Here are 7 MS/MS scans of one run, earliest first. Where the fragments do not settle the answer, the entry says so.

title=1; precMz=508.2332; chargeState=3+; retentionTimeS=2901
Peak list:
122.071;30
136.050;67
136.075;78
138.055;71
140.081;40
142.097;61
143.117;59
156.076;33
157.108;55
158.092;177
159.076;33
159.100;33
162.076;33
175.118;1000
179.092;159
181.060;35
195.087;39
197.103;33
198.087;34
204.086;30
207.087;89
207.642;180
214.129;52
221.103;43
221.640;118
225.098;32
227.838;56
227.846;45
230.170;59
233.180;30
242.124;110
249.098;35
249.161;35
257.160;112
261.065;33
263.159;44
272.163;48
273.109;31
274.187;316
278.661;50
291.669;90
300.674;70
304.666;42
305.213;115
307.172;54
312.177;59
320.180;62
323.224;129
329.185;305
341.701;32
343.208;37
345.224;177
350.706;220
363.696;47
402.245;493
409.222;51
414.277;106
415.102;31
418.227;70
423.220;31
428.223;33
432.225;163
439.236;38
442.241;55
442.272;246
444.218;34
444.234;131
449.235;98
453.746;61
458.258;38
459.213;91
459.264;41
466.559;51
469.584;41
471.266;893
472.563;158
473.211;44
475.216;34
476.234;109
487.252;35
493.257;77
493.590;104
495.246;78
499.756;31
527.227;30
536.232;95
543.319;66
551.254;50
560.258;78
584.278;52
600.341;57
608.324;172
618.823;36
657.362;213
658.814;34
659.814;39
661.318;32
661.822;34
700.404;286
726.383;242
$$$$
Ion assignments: y1 = 175.118, b1 = 442.272, b1²⁺ = 221.640, b2²⁺ = 257.160, b3 = 600.341, b3²⁺ = 300.674, b6²⁺ = 473.211, y1-H2O = 157.108, y1-NH3 = 158.092, y4-H2O = 444.218, b3-H2O²⁺ = 291.669, a1 = 414.277, cleaved tag = 305.213
Peptide candidates:
#1 [TMTpro]-HASDDDDAESR selected as M+1 (prob. 70%)

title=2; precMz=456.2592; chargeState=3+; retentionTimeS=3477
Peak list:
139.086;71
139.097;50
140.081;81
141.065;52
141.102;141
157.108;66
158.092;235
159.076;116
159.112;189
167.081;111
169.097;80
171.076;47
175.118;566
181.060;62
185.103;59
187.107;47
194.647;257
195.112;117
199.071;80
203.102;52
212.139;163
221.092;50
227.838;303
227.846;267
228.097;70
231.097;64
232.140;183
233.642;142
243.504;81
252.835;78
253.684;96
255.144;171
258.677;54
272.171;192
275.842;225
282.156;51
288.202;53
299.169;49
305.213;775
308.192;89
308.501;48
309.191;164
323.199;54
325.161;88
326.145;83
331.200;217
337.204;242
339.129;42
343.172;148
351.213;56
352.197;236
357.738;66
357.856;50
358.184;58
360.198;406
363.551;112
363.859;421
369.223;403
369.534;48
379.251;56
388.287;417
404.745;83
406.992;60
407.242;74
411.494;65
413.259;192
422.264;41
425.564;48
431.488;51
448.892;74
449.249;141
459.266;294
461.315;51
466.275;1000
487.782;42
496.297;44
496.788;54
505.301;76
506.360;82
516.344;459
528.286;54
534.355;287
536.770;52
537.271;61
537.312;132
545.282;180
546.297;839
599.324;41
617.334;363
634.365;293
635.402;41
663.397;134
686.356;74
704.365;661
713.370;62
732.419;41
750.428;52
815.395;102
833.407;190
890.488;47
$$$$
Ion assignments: y1 = 175.118, y2 = 232.140, y3 = 360.198, y4 = 459.266, y5 = 546.297, y6 = 617.334, y7 = 704.365, y8 = 833.407, b2 = 534.355, b3 = 663.397, b4 = 750.428, y1-H2O = 157.108, y1-NH3 = 158.092, y3-NH3 = 343.172, y5-H2O = 528.286, y6-H2O = 599.324, y7-H2O = 686.356, y8-H2O = 815.395, b2-H2O = 516.344, b2-H2O²⁺ = 258.677, b3-H2O²⁺ = 323.199, b4-H2O = 732.419, b6-H2O = 890.488, a2 = 506.360, a3 = 635.402, cleaved tag = 305.213
Peptide candidates:
#1 K[TMTpro]TESASVQGR (prob. 95%)
Formula: C50[13C]7H100N16[15N]2O20 | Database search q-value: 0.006

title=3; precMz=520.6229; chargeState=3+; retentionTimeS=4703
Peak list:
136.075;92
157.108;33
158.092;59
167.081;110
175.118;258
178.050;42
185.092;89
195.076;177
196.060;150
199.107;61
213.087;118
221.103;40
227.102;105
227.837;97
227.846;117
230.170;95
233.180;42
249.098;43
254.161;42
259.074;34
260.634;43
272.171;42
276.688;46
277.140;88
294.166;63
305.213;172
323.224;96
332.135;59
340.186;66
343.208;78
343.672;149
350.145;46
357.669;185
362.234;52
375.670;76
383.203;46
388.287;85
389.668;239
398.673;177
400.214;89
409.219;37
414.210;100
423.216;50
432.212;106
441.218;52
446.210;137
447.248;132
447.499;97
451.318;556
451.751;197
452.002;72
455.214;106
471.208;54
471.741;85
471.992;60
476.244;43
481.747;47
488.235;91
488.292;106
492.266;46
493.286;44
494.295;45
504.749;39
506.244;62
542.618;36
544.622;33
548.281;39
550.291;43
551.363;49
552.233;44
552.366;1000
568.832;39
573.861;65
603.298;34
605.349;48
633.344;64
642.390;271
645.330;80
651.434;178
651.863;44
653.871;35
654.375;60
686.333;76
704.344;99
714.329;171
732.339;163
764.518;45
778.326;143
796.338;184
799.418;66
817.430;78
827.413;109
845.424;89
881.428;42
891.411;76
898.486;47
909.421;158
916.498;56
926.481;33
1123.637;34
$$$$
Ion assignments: y1 = 451.318, y2 = 552.366, y2²⁺ = 276.688, y3 = 651.434, y4 = 764.518, y7²⁺ = 573.861, y8²⁺ = 642.390, b6 = 796.338, b6²⁺ = 398.673, b7 = 909.421, b7²⁺ = 455.214, b8²⁺ = 504.749, b2-CH4SO = 213.087, b2-H2O = 259.074, b3-CH4SO = 350.145, b4-CH4SO = 506.244, b4-H2O = 552.233, b5-CH4SO = 603.298, b6-CH4SO = 732.339, b6-H2O = 778.326, b6-H2O²⁺ = 389.668, b7-CH4SO = 845.424, b7-H2O = 891.411, b7-H2O²⁺ = 446.210, a7 = 881.428, internal PEL = 340.186, internal RPE = 383.203, cleaved tag = 305.213
Peptide candidates:
#1 EM[Oxidation]HRPELVTK[TMTpro] (prob. 99%)
Formula: C61[13C]7H115N17[15N]2O20S | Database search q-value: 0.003

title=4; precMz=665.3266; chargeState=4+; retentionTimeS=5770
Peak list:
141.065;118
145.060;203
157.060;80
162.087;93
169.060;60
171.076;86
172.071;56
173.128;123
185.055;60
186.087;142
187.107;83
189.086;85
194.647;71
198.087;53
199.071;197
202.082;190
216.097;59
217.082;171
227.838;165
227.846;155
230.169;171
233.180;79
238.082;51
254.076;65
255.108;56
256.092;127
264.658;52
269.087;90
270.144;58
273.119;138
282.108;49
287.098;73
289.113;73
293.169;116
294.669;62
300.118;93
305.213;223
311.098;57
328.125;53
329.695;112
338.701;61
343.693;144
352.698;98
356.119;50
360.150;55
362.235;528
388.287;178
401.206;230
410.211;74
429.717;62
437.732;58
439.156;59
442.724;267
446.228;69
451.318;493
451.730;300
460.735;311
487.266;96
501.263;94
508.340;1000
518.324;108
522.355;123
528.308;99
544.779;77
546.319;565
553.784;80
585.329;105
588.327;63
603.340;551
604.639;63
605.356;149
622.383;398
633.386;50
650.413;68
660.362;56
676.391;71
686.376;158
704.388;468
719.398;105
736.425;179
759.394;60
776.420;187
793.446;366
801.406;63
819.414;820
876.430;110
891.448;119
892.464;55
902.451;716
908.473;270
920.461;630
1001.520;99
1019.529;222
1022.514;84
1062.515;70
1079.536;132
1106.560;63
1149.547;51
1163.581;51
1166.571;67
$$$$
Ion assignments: y1 = 451.318, y2 = 508.340, y3 = 622.383, y4 = 736.425, y5 = 793.446, y6 = 908.473, y7 = 1022.514, y8 = 1079.536, y9 = 1166.571, b1 = 362.235, b3 = 546.319, b4 = 603.340, b5 = 704.388, b6 = 819.414, b7 = 920.461, b8 = 1019.529, b9 = 1106.560, b10 = 1163.581, y3-NH3 = 605.356, y4-NH3 = 719.398, y5-NH3 = 776.420, y6-NH3 = 891.448, y6-NH3²⁺ = 446.228, y8-NH3 = 1062.515, y9-NH3 = 1149.547, b3-H2O = 528.308, b4-H2O = 585.329, b5-H2O = 686.376, b6-H2O = 801.406, b7-H2O = 902.451, b8-H2O = 1001.520, a3 = 518.324, a5 = 676.391, a7 = 892.464, internal SG = 145.060, internal GN = 172.071, internal GQ = 186.087, internal VS = 187.107, internal TD-CO = 189.086, internal QS-H2O = 198.087, internal TD-H2O = 199.071, internal SN = 202.082, internal QS = 216.097, internal TD = 217.082, internal SGQ-H2O = 255.108, internal SGQ = 273.119, internal GNN[Deamidated] = 287.098, internal SNS = 289.113, internal SGQS = 360.150, cleaved tag = 305.213
Peptide candidates:
#1 [TMTpro]-GPSGTDTVSGQSNSGNN[Deamidated]GNNGK[TMTpro] (prob. 98%)
Formula: C93[13C]14H174N30[15N]4O44 | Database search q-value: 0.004

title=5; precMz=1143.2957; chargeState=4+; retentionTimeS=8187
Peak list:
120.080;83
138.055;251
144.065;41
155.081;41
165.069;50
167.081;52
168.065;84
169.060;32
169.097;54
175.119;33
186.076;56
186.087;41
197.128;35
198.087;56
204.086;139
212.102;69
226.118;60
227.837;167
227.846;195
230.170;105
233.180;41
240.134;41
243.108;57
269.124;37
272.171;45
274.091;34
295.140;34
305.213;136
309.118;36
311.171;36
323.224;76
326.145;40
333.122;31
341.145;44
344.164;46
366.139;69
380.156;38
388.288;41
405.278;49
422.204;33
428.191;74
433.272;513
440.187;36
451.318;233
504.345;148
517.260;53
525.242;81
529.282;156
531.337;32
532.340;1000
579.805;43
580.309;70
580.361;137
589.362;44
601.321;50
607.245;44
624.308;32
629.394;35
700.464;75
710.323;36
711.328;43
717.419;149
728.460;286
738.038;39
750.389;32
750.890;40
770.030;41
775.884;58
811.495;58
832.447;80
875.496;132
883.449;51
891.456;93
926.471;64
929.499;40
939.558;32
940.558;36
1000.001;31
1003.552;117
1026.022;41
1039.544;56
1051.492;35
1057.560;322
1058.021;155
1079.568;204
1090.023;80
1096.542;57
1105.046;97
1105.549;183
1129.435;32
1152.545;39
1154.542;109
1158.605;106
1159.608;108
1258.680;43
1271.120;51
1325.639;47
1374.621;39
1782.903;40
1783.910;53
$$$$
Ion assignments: y1 = 451.318, y2 = 580.361, y3 = 717.419, y4 = 832.447, y6 = 1057.560, y6²⁺ = 529.282, y7 = 1158.605, y7²⁺ = 579.805, y10²⁺ = 750.389, y13²⁺ = 891.456, b1 = 433.272, b2 = 532.340, b3 = 629.394, b4 = 728.460, b5 = 875.496, b6 = 1003.552, y6-H2O = 1039.544, y18-H3PO4²⁺ = 1105.046, b5-CH4SO = 811.495, b6-CH4SO = 939.558, a1 = 405.278, a2 = 504.345, a4 = 700.464, internal PG = 155.081, internal QG = 186.087, internal VP = 197.128, internal PGG = 212.102, internal QP = 226.118, internal QN = 243.108, internal M[Oxidation]QG = 333.122, internal PQD = 341.145, internal PVM[Oxidation] = 344.164, internal GQNQ = 428.191, internal PGQNQ = 525.242, internal PQDHE = 607.245, internal PGQNQV = 624.308, immonium F = 120.080, cleaved tag = 305.213, y7²⁺ 13C = 580.309, y10²⁺ 13C = 750.890, b6-CH4SO 13C = 940.558, y18-H3PO4²⁺ 13C = 1105.549, y7 13C = 1159.608
Peptide candidates:
#1 [TMTpro]-QVPVM[Oxidation]QGTGMQGASIQGGSQPGGFS[Phospho]PGQNQVTPQDHEK[TMTpro] selected as M+1 (prob. 75%)

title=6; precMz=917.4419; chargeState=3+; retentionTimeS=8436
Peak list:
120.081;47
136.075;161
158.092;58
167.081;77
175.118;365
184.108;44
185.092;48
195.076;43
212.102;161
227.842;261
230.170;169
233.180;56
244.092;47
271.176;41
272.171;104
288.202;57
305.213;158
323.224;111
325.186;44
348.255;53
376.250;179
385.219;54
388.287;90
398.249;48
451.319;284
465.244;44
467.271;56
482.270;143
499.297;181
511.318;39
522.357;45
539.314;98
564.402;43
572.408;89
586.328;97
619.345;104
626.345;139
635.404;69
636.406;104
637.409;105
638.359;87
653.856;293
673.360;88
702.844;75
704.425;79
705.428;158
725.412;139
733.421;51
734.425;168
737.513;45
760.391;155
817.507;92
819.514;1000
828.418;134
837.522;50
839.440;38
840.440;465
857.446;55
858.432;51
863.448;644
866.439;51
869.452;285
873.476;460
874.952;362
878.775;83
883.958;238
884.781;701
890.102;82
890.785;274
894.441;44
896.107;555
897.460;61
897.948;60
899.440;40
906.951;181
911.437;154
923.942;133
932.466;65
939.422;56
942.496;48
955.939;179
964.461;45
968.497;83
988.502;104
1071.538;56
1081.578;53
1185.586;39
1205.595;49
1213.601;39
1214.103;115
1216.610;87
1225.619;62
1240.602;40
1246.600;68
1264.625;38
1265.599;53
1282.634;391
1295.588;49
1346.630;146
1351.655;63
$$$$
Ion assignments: y1 = 175.118, y2 = 288.202, y4 = 499.297, y5 = 586.328, y6 = 673.360, y7 = 760.391, y8 = 873.476, y9 = 988.502, y12 = 1346.630, y17²⁺ = 955.939, b1 = 376.250, b2 = 539.314, b3 = 626.345, b4 = 725.412, b5 = 840.440, b6 = 897.460, b7 = 968.497, b8 = 1081.578, b9²⁺ = 619.345, b10²⁺ = 702.844, b14²⁺ = 939.422, y1-NH3 = 158.092, y2-NH3 = 271.176, y3-NH3 = 385.219, y4-NH3 = 482.270, y10-CH4SO = 1071.538, y11-CH4SO = 1185.586, y12-CH4SO = 1282.634, y17-H3PO4²⁺ = 906.951, y17-CH4SO²⁺ = 923.942, y18-H3PO4²⁺ = 964.461, b10-H3PO4²⁺ = 653.856, a1 = 348.255, a2 = 511.318, prec-H3PO4³⁺ = 884.781, prec-CH4SO³⁺ = 896.107, prec-H2O³⁺ = 911.437, internal N[Deamidated]GA = 244.092, internal PNI = 325.186, internal GALR = 398.249, immonium Y = 136.075, cleaved tag = 305.213
Peptide candidates:
#1 [TMTpro]-AYSVN[Deamidated]GALRS[Phospho]PNM[Oxidation]DISSSPNIR (prob. 90%)
Formula: C106[13C]7H186N31[15N]2O42PS

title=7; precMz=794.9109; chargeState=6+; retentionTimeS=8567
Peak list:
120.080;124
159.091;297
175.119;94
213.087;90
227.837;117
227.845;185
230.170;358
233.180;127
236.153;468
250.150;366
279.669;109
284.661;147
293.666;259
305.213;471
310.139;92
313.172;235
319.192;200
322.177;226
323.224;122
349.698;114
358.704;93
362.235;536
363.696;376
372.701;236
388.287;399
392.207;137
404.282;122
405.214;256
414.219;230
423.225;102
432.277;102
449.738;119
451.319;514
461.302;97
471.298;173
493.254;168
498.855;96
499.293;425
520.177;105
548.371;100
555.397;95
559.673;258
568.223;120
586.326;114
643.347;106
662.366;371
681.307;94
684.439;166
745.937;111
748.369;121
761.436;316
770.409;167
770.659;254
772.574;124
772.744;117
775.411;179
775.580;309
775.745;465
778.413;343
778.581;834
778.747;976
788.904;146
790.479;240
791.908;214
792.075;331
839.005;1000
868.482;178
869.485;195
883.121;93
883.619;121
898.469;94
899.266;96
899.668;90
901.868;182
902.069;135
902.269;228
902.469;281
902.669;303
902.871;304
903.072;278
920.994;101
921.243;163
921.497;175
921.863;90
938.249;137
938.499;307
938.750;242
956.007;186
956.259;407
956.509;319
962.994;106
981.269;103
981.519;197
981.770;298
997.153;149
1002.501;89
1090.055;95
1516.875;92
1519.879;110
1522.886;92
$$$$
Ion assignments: y1 = 451.319, y2 = 883.619, y3²⁺ = 498.855, y4²⁺ = 555.397, y6²⁺ = 684.439, y8²⁺ = 790.479, y9²⁺ = 839.005, y9³⁺ = 559.673, b1 = 362.235, b2 = 499.293, b2²⁺ = 250.150, b3 = 586.326, b3²⁺ = 293.666, b4 = 643.347, b4²⁺ = 322.177, b3-H2O²⁺ = 284.661, b4-H2O²⁺ = 313.172, b5-H3PO4²⁺ = 363.696, b6-H3PO4²⁺ = 414.219, b7-H3PO4 = 898.469, b7-H3PO4²⁺ = 449.738, b8-H3PO4²⁺ = 493.254, a2 = 471.298, prec-H3PO4⁶⁺ = 778.413, prec-NH3⁶⁺ = 791.908, internal PPD = 310.139, internal PPDEE = 568.223, internal PPDEEL = 681.307, immonium W = 159.091, cleaved tag = 305.213, prec-H3PO4⁶⁺ 13C = 778.581, prec-H3PO4⁶⁺ 13C2 = 778.747, prec-NH3⁶⁺ 13C = 792.075
Peptide candidates:
#1 [TMTpro]-GHSGT[Phospho]TASGGENEREDLEQEWK[TMTpro]PPDEELIK[TMTpro]K[TMTpro] selected as M+1 (prob. 70%)
#2 [TMTpro]-GHSGTT[Phospho]ASGGENEREDLEQEWK[TMTpro]PPDEELIK[TMTpro]K[TMTpro] selected as M+1 (prob. 25%)
The doubt is over which residue is modified.

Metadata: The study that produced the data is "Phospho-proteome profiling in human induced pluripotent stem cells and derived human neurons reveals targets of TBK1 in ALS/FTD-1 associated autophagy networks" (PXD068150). The sample comes from Homo sapiens. The study identifies TBK1 phosphorylation targets linked to ALS/FTD by comparing isogenic induced pluripotent stem cell lines with different TBK1 genotypes, both as proliferating stem cells and as induced excitatory neurons. Samples were multiplexed with TMTpro 18-plex labels and analysed by phosphoproteomics normalised to protein abundance. The sample: method: TMTpro 18-plex, Orbitrap HCD MS2. The enzyme used for digestion was trypsin. Fragment ions were generated by HCD.